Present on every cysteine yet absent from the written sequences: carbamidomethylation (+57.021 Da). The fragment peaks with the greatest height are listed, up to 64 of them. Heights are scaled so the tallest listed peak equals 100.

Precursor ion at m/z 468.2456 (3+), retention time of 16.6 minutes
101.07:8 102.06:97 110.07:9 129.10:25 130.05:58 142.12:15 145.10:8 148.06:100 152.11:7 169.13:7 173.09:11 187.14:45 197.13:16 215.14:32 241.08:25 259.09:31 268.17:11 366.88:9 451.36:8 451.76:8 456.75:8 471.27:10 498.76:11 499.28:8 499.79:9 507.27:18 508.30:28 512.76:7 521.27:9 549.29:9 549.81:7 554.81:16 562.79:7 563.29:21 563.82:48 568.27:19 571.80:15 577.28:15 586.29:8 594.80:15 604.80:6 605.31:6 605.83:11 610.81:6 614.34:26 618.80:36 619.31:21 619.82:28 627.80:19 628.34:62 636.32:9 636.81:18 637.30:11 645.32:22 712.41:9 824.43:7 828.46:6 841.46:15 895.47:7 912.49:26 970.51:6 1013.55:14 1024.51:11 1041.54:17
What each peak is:
- y1, 148.06
- y10^2, 594.80
- y11^2, 645.32
- b2, 215.14
- b8^2, 471.27
- b9^2, 499.79
- b10^2, 563.82
- b11^2, 628.34
- y1-H2O, 130.05
- y2-H2O, 259.09
- y11-H2O^2, 636.32
- y11-NH3^2, 636.81
- b2-H2O, 197.13
- b3-H2O, 268.17
- b10-H2O^2, 554.81
- b11-NH3^2, 619.82
- a2, 187.14
- TA-CO internal, 145.10
- TA internal, 173.09
- imm(Q), 101.07
- imm(E), 102.06
Candidate sequences: {"LTAEKRLEGQEE": "confident, 99%"}
PTMs: none
Molecular formula: C58H99N17O23
From protein: Chromogranin-A (CHGA, P10645)
Protein positions: 352-363
Organism: Homo sapiens
Measured neutral mass: 1401.715 Da

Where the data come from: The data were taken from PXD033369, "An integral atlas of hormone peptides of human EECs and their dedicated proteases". Sample from Homo sapiens. These are peptides measured without any protease digest. Mass spectrometer used: Orbitrap Exploris 480.